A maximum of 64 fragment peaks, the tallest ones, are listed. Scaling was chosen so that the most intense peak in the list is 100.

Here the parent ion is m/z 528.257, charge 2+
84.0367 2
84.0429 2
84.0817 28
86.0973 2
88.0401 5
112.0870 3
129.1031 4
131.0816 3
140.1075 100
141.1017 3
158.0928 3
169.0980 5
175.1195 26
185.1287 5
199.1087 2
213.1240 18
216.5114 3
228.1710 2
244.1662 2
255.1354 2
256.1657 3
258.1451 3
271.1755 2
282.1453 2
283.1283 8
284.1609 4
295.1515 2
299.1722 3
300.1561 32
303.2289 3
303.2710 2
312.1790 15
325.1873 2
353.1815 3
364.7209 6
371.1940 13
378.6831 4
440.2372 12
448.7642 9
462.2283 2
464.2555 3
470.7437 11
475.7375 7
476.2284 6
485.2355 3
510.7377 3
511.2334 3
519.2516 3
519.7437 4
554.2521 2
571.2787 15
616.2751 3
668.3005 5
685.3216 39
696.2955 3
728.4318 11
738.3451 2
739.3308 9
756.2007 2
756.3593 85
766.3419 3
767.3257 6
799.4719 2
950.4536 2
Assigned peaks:
- 88.0401: a1
- 112.0870: immonium R-NH3
- 158.0928: y1-NH3
- 175.1195: y1
- 228.1710: int K[Propionyl]A-CO
- 256.1657: int K[Propionyl]A
- 282.1453: b2-H2O
- 283.1283: b2-NH3
- 295.1515: y2-NH3
- 300.1561: b2
- 312.1790: y2
- 353.1815: b3-H2O
- 371.1940: b3
- 378.6831: y6 2+
- 440.2372: y3
- 462.2283: y7-NH3 2+
- 470.7437: y7 2+
- 485.2355: b4
- 519.2516: precursor-H2O 2+
- 519.7437: precursor-NH3 2+
- 554.2521: y4-NH3
- 571.2787: y4
- 616.2751: b5
- 668.3005: y5-NH3
- 685.3216: y5
- 739.3308: y6-NH3
- 756.3593: y6
Sequence: DK[Propionyl]ANMQHR (prob. 90%)
Share of listed intensity explained: 54%
Measured neutral mass: 1054.499 Da

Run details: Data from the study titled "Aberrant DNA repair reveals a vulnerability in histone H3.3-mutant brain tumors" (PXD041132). In terms of species, the sample is from Homo sapiens. Sample details: strain: U2OS; material: cells (histone gel bands from total extract). Digest: trypsin. The instrument in this experiment was Q Exactive HF; ions were fragmented by HCD.